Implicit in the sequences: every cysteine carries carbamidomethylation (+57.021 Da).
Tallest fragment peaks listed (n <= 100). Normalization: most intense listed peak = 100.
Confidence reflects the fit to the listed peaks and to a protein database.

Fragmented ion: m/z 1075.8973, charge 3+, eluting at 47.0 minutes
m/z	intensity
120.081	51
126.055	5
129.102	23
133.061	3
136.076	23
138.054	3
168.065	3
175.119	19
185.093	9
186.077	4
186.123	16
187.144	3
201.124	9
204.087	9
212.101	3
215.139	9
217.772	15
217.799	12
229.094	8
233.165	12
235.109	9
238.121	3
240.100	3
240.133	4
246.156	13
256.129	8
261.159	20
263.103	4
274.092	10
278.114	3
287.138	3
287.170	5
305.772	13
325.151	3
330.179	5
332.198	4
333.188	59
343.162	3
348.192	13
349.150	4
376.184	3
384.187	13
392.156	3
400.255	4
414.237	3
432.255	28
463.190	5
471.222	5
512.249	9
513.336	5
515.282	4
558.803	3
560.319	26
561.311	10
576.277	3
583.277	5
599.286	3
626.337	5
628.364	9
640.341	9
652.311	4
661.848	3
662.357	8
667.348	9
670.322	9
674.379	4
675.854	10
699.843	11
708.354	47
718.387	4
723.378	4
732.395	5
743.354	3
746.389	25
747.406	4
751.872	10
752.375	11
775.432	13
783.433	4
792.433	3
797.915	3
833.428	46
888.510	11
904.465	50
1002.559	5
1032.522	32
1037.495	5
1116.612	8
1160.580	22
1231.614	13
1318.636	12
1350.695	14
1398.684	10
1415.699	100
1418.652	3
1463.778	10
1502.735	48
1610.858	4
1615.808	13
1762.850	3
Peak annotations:
m/z 175.119: y1 +R
m/z 246.156: y2 +A
m/z 333.188: y3 +S
m/z 432.255: y4 +V
m/z 560.319: y5 +Q
m/z 746.389: y6 +W
m/z 833.428: y7 +S
m/z 904.465: y8 +A
m/z 1032.522: y9 +Q
m/z 1160.580: y10 +Q
m/z 1231.614: y11 +A
m/z 1318.636: y12 +S
m/z 1415.699: y13 +P
m/z 708.354: y13 2+
m/z 1502.735: y14 +S
m/z 751.872: y14 2+
m/z 1615.808: y15 +L
m/z 215.139: b2 +LT
m/z 400.255: b4 +GK
m/z 513.336: b5 +I
m/z 628.364: b6 +D
m/z 775.432: b7 +F
m/z 888.510: b8 +L
m/z 1002.559: b9 +N
m/z 1116.612: b10 +N
m/z 558.803: b10 2+
m/z 640.341: b11 2+ +Y
m/z 1350.695: b12 +A
m/z 675.854: b12 2+
m/z 1463.778: b13 +L
m/z 732.395: b13 2+
m/z 1610.858: b14 +F
m/z 1398.684: y13-NH3
m/z 699.843: y13-NH3 2+
m/z 743.354: y14-NH3 2+
m/z 667.348: b12-NH3 2+
m/z 187.144: a2
m/z 185.093: int. SP
m/z 186.123: int. GK
m/z 201.124: int. LS
m/z 229.094: int. NN
m/z 233.165: int. FL-CO
m/z 235.109: int. YA
m/z 256.129: int. PSA
m/z 261.159: int. FL
m/z 263.103: int. DF
m/z 278.114: int. NY
m/z 287.170: int. TGK
m/z 332.198: int. ALF
m/z 343.162: int. SPSA
m/z 348.192: int. YAL
m/z 349.150: int. NYA
m/z 376.184: int. IDF
m/z 384.187: int. PSAQ
m/z 392.156: int. NNY
m/z 414.237: int. GKID
m/z 463.190: int. NNYA
m/z 512.249: int. PSAQQ
m/z 120.081: immonium F
m/z 136.076: immonium Y
m/z 752.375: y14 2+ isotope
Candidates:
* LTGKIDFLNNYALFLSPSAQQASWQVSAR (prob. 99%)
Molecular formula: C147H225N39O43
Calculated mass: 3224.6618 Da
Precursor mass error: +2.5 ppm
Matched intensity: 82%
Cleavages seen: 26 of 28
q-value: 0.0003
Protein's organism: Homo sapiens
Order not shown by the fragments: L1-T2, G3-K4

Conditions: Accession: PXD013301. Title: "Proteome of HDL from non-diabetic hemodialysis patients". Material from Homo sapiens was analysed. Experimental condition: material: HDL from plasma; clinical group: hemodialysis, non-diabetic. Proteins were digested with trypsin. The peptides were measured on Q Exactive.